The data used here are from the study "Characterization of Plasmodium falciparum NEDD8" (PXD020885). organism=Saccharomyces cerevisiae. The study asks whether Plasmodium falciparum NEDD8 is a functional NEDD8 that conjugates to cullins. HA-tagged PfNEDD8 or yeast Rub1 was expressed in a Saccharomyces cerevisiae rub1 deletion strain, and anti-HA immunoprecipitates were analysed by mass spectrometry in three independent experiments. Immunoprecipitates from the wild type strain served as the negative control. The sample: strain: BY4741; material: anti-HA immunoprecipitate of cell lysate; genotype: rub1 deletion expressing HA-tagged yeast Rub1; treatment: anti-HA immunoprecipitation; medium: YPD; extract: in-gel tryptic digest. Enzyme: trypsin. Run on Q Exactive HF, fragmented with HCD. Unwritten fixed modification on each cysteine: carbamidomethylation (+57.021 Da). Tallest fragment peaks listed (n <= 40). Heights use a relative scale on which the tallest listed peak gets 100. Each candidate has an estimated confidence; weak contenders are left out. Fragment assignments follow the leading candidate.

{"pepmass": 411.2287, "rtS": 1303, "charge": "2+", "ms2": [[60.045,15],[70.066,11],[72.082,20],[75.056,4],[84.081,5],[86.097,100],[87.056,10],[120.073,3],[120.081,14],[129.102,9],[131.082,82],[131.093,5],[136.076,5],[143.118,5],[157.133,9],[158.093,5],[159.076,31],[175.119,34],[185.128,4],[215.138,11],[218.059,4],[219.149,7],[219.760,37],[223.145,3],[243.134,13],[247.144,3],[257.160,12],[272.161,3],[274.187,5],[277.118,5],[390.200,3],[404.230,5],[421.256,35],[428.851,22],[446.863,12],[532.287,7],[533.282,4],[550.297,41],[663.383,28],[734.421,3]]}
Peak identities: {"175.119": "y(1) +R", "274.187": "y(2) +V", "421.256": "y(3) +F", "550.297": "y(4) +E", "663.383": "y(5) +L", "734.421": "y(6) +A", "159.076": "b(2) +SA", "272.161": "b(3) +L", "158.093": "y(1)-NH3", "257.160": "y(2)-NH3", "404.230": "y(3)-NH3", "532.287": "y(4)-H2O", "60.045": "a(1)", "131.082": "a(2)", "157.133": "internal-AL-CO", "185.128": "internal-AL", "215.138": "internal-LE-CO", "219.149": "internal-FV-CO", "243.134": "internal-LE", "247.144": "internal-FV", "277.118": "internal-EF", "390.200": "internal-LEF", "72.082": "immonium V", "86.097": "immonium L/I", "120.081": "immonium F"}
Assignment: SALEFVR
ID confidence: 0.99
Next best: none
Mass error: -1.8 ppm; Bond coverage: 6 of 6; Source protein: ABC transporter ATP-binding protein ARB1 (ARB1, P40024); Protein positions: 476-482